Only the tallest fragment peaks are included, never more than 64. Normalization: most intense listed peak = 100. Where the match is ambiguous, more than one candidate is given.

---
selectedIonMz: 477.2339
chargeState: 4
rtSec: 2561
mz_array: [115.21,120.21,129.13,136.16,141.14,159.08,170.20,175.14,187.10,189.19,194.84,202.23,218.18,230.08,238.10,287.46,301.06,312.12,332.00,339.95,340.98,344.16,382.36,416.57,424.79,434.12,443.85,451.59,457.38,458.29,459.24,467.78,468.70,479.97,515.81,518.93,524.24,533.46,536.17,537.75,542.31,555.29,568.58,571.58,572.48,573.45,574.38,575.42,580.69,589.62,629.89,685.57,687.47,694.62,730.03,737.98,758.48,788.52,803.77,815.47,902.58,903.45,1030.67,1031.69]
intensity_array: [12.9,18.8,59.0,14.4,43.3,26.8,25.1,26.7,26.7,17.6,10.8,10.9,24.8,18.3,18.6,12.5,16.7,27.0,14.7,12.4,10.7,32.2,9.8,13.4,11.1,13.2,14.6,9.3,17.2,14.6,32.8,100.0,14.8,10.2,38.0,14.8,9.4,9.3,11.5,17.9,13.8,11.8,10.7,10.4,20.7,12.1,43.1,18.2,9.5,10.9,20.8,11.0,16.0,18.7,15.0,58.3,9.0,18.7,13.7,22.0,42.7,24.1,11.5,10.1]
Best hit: ADNMSEDLKSGALVYHR [very strong, 99%]
Modifications: none
Calculated mass: 1904.9051 Da
Explained intensity: 42%
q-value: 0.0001
Protein match: NAD-dependent malic enzyme (dme, A0A1S1P810)
Protein's organism: Methylorubrum extorquens
Measured neutral mass: 1904.906 Da
Order not shown by the fragments: A1-D2
Interpreted peaks:
- y1, 175.14
- y2, 312.12
- y3 2+, 238.10
- y4, 574.38
- y5, 687.47
- y6, 758.48
- y7, 815.47
- y8, 902.58
- y9, 1030.67
- y9 2+, 515.81
- y10 2+, 572.48
- y11 2+, 629.89
- y12 2+, 694.62
- y13 2+, 737.98
- y14 2+, 803.77
- b2, 187.10
- b3, 301.06
- a2, 159.08
- y5 2+ or y9 3+, 344.16
- imm Y, 136.16
- y4 13C, 575.42
- y8 13C, 903.45

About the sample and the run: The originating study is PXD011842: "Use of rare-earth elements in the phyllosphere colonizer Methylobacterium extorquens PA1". Organism: Methylorubrum extorquens PA1. Sample conditions: strain: PA1; material: bacterial cells; setting: in planta (Arabidopsis thaliana phyllosphere). Protein digestion was performed with trypsin. Run on Orbitrap Fusion, fragmented with HCD. Fragment tolerance: 0.5 m/z.